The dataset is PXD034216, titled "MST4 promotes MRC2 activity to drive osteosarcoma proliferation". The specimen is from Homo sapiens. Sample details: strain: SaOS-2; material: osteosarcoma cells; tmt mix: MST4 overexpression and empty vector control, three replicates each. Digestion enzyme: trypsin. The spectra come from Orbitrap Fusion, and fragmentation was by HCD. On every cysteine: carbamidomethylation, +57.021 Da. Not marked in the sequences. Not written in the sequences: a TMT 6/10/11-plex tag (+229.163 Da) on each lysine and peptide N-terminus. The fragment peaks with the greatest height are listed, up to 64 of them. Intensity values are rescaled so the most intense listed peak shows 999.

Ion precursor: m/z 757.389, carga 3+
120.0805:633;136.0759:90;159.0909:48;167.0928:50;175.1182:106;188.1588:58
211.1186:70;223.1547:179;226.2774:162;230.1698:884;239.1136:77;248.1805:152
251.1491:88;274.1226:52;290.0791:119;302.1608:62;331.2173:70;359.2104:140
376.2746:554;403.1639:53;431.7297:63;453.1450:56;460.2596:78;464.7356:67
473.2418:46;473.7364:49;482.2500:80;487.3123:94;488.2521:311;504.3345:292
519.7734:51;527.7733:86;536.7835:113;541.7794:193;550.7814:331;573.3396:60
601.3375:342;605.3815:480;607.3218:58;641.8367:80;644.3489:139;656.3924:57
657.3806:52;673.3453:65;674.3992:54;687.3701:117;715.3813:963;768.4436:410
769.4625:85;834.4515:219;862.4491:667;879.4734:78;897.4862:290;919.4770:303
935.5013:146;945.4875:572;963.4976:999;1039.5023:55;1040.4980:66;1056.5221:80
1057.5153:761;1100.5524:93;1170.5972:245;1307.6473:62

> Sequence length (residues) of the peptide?
The peptide is 14 residues long.

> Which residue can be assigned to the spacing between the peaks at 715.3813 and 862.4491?
It works out to 147.0678, which fits phenylalanine (F) (residue mass 147.0684).

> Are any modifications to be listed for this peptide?
The answer is no.

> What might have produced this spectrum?
EELNFTHICEYTQK
Conf.: almost certain, 99%

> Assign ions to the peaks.
120.0805 -> F immonium, 136.0759 -> Y immonium, 211.1186 -> internal TH-CO, 223.1547 -> internal HI-CO, 230.1698 -> tag ion, 239.1136 -> internal TH, 251.1491 -> internal HI, 274.1226 -> internal IC, 290.0791 -> internal CE, 331.2173 -> a1, 359.2104 -> b1, 376.2746 -> y1, 403.1639 -> internal ICE, 453.1450 -> internal CEY, 460.2596 -> a2, 487.3123 -> y2-NH3, 488.2521 -> b2, 504.3345 -> y2, 541.7794 -> b7-H2O^2, 550.7814 -> b7^2, 573.3396 -> a3, 601.3375 -> b3, 605.3815 -> y3, 607.3218 -> b8^2, 715.3813 -> b4, 768.4436 -> y4, 834.4515 -> a5, 862.4491 -> b5, 879.4734 -> y5-H2O, 897.4862 -> y5, 935.5013 -> a6, 945.4875 -> b6-H2O, 963.4976 -> b6, 1039.5023 -> y6-H2O, 1040.4980 -> y6-NH3, 1057.5153 -> y6, 1100.5524 -> b7, 1170.5972 -> y7, 1307.6473 -> y8

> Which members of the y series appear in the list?
y1, y2, y3, y4, y5, y6, y7 and y8.

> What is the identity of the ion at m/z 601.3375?
The signal at m/z 601.3375 corresponds to b3, namely the first 3 residues (EEL), charge 1+.

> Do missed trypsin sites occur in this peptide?
None.